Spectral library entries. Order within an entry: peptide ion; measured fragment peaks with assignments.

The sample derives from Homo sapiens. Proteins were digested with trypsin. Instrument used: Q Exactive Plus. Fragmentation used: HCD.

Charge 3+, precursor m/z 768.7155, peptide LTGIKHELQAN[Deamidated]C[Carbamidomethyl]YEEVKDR
(129.103,999)
(130.087,105)
(133.044,61) "imm(C(cam))"
(136.076,294) "imm(Y)"
(140.144,121)
(141.102,70)
(142.123,83)
(147.113,160)
(171.113,49) "internal GI"
(175.119,394) "y1"
(187.145,203) "a2"
(215.139,161) "b2"
(226.118,64)
(228.172,86) "internal VK"
(231.125,77)
(244.166,117) "a3"
(253.094,112)
(254.150,136) "b3-H2O"
(262.140,144)
(267.110,74) "internal HE"
(272.160,63) "b3"
(290.147,78) "y2"
(292.166,68)
(357.251,105)
(377.169,49)
(411.225,126)
(412.228,149)
(418.242,150) "y3"
(469.736,51) "y7^2"
(517.311,151) "y4"
(546.316,51) "b10^2"
(549.750,94) "y8^2"
(566.272,62)
(603.832,60) "b11^2"
(629.573,116)
(632.388,76) "b6-H2O"
(646.354,182) "y5"
(675.865,70)
(689.422,75)
(704.340,55)
(719.843,57)
(734.350,65)
(750.379,179)
(751.366,100)
(753.877,136)
(757.385,49) "y6-H2O"
(759.881,72)
(766.348,58)
(775.398,273) "y6"
(779.448,84) "b7"
(892.529,95) "b8"
(896.411,93) "y14^2"
(938.459,221) "y7"
(1045.513,56) "y17^2"
(1098.492,143) "y8"
(1150.542,82)
(1181.531,55)
(1212.536,70)
(1213.530,113) "y9"
(1278.594,62)
(1279.589,164)
(1283.582,58)
(1284.557,110) "y10"
(1310.577,83)
ID confidence: 95%

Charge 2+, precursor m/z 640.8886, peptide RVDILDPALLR
(120.081,264)
(129.103,193)
(130.087,51)
(136.076,178)
(143.118,36)
(147.113,82)
(157.109,45) "y1-H2O"
(157.134,27) "internal AL-CO"
(158.092,47) "y1-NH3"
(167.082,29)
(169.098,50) "internal PA"
(169.134,190)
(171.113,29)
(175.119,341) "y1"
(183.113,30)
(185.129,36) "internal AL"
(185.165,56)
(186.088,34)
(187.144,33)
(192.102,27)
(197.129,37)
(199.181,29)
(200.140,45)
(201.124,54) "internal DI-CO"
(207.113,42)
(211.159,31)
(213.160,30)
(215.140,56)
(217.137,168)
(226.155,31)
(228.135,61)
(229.118,34) "internal DI"
(233.165,28)
(237.123,31)
(243.133,49)
(244.093,42)
(244.166,107)
(245.132,95)
(247.108,35)
(252.110,40)
(261.157,40)
(271.177,53) "y2-NH3"
(282.181,59) "internal PAL"
(288.203,31) "y2"
(312.154,28)
(354.178,53) "b3-NH3"
(355.201,28)
(371.204,208) "b3"
(548.268,42)
(552.353,48) "y5-NH3"
(569.378,999) "y5"
(597.374,30) "b5"
(632.378,91) "prec-NH3^2"
(695.374,122) "b6-NH3"
(712.400,683) "b6"
(794.333,34)
(832.436,40)
(880.492,59) "b8"
(903.473,38)
(910.574,62) "y8"
(923.374,36)
(938.477,29)
(993.577,44) "b9"
(1036.461,36)
ID confidence: 99%